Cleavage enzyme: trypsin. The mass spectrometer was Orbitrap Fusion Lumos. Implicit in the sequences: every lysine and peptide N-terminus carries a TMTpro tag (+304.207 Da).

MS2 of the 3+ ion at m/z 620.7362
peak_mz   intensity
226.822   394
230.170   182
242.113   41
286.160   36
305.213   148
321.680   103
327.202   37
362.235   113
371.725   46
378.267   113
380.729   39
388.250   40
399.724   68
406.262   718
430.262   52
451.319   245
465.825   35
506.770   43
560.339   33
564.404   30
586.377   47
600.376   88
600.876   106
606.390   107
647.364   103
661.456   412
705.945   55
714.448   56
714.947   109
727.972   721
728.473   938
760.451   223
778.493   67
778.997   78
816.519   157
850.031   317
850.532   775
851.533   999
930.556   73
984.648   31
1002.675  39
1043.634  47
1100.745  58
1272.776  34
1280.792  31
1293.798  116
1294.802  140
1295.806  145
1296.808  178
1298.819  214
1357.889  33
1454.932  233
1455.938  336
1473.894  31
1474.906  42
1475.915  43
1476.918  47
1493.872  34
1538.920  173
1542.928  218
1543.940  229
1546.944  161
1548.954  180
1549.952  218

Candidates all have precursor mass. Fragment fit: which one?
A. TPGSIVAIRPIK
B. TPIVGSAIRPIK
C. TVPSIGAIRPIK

Option A. How many b and y ions match? 16 for A, 12 for B and 11 for C.

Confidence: 0.99
Fragment annotation: y11 2+ iso1 (728.473), y11 2+ (727.972), b1 (406.262), y3 (661.456), y11 iso1 (1455.938), y1 (451.319), y11 (1454.932), b5 (760.451), b10 (1296.808), tag ion (305.213), a1 (378.267), b9 2+ iso1 (600.876), b4 (647.364), b9 2+ (600.376), b7 (930.556), y7 (1100.745), b8 (1043.634), int. PGS (242.113), y5 2+ (465.825), b3 (560.339), y10 (1357.889), y6-NH3 (984.648), y2 (564.404)